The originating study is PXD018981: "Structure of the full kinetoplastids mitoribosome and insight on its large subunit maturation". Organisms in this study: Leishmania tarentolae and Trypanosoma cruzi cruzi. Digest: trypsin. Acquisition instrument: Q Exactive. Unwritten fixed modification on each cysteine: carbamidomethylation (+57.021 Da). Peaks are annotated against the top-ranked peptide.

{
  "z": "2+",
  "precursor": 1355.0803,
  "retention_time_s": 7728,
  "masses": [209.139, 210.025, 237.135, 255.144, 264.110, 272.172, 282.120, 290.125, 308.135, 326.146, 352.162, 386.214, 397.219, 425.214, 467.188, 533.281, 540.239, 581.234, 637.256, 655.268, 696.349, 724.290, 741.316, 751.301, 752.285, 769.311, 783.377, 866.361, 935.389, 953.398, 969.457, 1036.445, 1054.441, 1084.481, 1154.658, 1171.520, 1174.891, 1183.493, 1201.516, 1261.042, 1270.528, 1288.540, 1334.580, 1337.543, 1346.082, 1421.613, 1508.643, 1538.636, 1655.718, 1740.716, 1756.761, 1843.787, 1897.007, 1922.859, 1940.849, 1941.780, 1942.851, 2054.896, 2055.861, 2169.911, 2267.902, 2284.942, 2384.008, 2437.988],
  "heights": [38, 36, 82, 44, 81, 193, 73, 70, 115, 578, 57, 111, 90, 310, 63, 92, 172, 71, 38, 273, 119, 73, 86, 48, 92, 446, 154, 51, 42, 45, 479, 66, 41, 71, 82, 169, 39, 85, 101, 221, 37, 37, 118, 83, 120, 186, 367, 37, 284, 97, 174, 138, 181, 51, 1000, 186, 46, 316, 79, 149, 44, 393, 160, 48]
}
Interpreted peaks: 209.139 is internal HV-CO; 237.135 is internal HV; 255.144 is y2-NH3; 272.172 is y2; 308.135 is b3-H2O; 326.146 is b3; 352.162 is internal HVD; 386.214 is y3; 397.219 is a4; 425.214 is b4; 467.188 is internal HVDD; 533.281 is y4; 540.239 is b5; 637.256 is b6-H2O; 655.268 is b6; 696.349 is y5; 741.316 is a7; 751.301 is b7-H2O; 752.285 is b7-NH3; 769.311 is b7; 783.377 is y6; 866.361 is b8; 935.389 is b9-H2O; 953.398 is b9; 969.457 is y7; 1036.445 is b10-H2O; 1054.441 is b10; 1084.481 is y8; 1171.520 is y9; 1183.493 is b11-H2O; 1201.516 is b11; 1261.042 is y21(2+); 1270.528 is b12-H2O; 1288.540 is b12; 1334.580 is y10; 1346.082 is parent-H2O(2+); 1421.613 is y11; 1508.643 is y12; 1538.636 is b14; 1655.718 is y13; 1740.716 is b16; 1756.761 is y14; 1843.787 is y15; 1940.849 is y16; 2054.896 is y17; 2169.911 is y18; 2267.902 is y19-NH3; 2284.942 is y19; 2384.008 is y20; 2437.988 is b21
Candidate: STHVDDNPSTFSSYSDWSYFNPR [99%]
Modified residues: none
Formula: C120H161N31O42
Theoretical neutral mass: 2708.1415 Da
Error: +1.7 ppm
Intensity explained: 88%
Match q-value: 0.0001
Stretches of unproven order: S1-T2, P22-R23